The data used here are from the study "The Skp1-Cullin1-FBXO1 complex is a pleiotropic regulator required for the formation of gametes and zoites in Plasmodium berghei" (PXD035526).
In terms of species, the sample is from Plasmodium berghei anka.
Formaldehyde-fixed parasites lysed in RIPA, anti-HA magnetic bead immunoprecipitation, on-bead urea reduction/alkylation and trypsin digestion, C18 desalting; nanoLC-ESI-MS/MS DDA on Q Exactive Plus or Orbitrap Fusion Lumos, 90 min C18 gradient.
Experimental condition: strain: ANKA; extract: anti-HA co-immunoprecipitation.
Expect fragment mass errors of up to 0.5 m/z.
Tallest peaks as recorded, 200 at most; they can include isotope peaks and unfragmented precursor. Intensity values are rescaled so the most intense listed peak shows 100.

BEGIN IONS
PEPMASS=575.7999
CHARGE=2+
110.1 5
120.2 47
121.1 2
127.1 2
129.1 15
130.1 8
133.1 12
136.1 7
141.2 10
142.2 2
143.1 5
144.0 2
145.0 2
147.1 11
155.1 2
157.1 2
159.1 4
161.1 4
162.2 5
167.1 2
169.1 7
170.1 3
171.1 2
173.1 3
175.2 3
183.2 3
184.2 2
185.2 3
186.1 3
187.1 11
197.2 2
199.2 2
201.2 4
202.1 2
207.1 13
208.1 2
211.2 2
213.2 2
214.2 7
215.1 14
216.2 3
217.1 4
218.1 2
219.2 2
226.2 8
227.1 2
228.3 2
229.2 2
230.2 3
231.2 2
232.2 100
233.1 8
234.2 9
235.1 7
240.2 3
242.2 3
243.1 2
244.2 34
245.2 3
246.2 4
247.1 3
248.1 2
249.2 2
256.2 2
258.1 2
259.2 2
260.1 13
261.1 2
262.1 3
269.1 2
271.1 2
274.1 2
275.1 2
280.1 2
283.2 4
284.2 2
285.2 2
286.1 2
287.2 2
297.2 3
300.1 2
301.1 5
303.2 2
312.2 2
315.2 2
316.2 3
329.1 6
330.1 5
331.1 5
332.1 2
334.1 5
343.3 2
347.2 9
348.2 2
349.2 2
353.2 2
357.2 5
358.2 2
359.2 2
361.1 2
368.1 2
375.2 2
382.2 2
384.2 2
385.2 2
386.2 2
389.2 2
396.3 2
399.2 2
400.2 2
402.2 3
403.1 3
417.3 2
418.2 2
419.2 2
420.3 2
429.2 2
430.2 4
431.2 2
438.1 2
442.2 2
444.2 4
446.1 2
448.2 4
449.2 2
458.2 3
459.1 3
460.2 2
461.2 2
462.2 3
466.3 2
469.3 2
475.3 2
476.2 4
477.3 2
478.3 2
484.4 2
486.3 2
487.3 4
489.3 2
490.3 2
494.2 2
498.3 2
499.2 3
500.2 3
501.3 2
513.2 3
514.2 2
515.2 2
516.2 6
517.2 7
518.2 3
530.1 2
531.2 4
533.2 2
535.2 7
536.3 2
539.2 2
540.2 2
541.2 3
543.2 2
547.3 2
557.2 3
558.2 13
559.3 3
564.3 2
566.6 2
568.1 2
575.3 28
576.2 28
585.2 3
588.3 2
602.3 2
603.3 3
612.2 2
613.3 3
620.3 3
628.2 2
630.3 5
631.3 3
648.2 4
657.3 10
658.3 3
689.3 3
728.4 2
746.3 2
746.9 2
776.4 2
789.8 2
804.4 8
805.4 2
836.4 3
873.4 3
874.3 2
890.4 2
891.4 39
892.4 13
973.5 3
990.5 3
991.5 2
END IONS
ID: C[Carbamidomethyl]VSFVNSLPK
Confidence: almost certain
Also possible: none
Modified residues: carbamidomethylation on C1
Formula: C51H83N13O15S
Calculated monoisotopic mass: 1149.5852 Da
Precursor mass error: +0.0 ppm
Matched intensity: 39%
Bond coverage: 8 of 9
Precursor neutral mass: 1149.585 Da
Labelled peaks: 120.2 -> immonium F | 129.1 -> y1-H2O | 133.1 -> a1 | 147.1 -> y1 | 226.2 -> y2-H2O | 232.2 -> a2 | 244.2 -> y2 | 260.1 -> b2 | 347.2 -> b3 | 357.2 -> y3 | 444.2 -> y4 | 476.2 -> b4-H2O | 494.2 -> b4 | 558.2 -> y5 | 559.3 -> y5 iso1 | 657.3 -> y6 | 658.3 -> y6 iso1 | 689.3 -> b6-H2O | 804.4 -> y7 | 805.4 -> y7 iso1 | 891.4 -> y8 | 892.4 -> y8 iso1